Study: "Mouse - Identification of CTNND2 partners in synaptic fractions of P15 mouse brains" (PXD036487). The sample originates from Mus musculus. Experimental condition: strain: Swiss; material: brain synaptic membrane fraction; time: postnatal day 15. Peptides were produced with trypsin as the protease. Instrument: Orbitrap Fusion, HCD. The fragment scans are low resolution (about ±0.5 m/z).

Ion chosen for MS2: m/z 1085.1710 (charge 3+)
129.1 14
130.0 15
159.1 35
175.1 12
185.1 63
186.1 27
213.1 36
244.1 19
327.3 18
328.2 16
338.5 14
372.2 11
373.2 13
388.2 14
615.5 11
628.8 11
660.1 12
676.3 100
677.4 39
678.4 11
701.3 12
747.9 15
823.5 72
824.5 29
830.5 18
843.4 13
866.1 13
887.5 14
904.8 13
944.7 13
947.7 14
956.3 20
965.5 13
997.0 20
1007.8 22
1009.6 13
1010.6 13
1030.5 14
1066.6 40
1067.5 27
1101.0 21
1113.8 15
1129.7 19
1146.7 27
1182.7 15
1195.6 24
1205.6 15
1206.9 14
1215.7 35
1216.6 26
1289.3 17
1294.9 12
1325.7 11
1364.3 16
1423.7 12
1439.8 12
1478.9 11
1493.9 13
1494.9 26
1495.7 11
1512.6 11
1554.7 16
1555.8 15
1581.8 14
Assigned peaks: 159.1 imm(W), 175.1 y_1, 185.1 a_2, 213.1 b_2, 676.3 y_6, 677.4 y_6 M+1, 701.3 b_11^2, 823.5 y_7, 824.5 y_7 M+1, 843.4 b_8, 965.5 b_16^2, 1009.6 y_8, 1066.6 y_9, 1067.5 y_9 M+1, 1195.6 y_10, 1215.7 b_10, 1216.6 b_10 M+1, 1439.8 y_12, 1554.7 y_13, 1555.8 y_13 M+1
ID: VLDASNKDWWWGQIDDEEGWFPASFVR
Probability: 0.99
Not ruled out: none in contention
Calculated monoisotopic mass: 3252.4941 Da
Cleavages seen: 13 of 26
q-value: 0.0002
Protein match: Rho guanine nucleotide exchange factor 9 (Arhgef9, Q3UTH8)
Position in protein: 37-63
Observed mass: 3252.491 Da
Order not shown by the fragments: V1-L2, D3-D8, G12-I14, P22-V26